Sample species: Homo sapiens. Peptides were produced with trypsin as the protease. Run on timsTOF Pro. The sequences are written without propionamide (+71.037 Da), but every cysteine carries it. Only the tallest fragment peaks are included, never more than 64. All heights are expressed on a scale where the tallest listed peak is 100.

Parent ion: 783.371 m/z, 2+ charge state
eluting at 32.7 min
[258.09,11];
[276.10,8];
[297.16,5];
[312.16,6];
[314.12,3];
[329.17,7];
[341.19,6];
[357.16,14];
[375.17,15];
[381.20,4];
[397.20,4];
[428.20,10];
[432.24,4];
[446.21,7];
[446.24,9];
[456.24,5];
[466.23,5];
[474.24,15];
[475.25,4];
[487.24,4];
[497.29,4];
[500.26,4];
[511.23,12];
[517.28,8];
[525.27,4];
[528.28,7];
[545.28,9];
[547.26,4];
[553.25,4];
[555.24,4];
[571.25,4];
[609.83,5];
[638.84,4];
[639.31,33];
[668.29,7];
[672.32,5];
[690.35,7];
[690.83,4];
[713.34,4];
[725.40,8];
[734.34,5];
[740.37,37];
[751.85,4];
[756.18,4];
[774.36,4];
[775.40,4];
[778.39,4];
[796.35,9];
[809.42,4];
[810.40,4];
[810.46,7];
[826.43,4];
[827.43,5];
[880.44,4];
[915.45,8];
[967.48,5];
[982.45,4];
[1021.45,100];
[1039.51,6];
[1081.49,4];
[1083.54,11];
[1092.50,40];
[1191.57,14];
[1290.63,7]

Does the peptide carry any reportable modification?
No, none.

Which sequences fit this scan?
CTVVAPQQTMCSR
P(correct): 99%

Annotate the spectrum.
258.09 b2-H2O
276.10 b2
297.16 internal-APQ
357.16 b3-H2O
375.17 b3
446.24 a4
474.24 b4
511.23 y8²⁺
517.28 a5
545.28 b5
668.29 y5
774.36 precursor-H2O²⁺
796.35 y6
880.44 b8-H2O
1021.45 y8
1092.50 y9
1191.57 y10
1290.63 y11

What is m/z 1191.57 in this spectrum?
The ion at m/z 1191.57 is y10, corresponding to the last 10 residues (VAPQQTMCSR), charge 1+.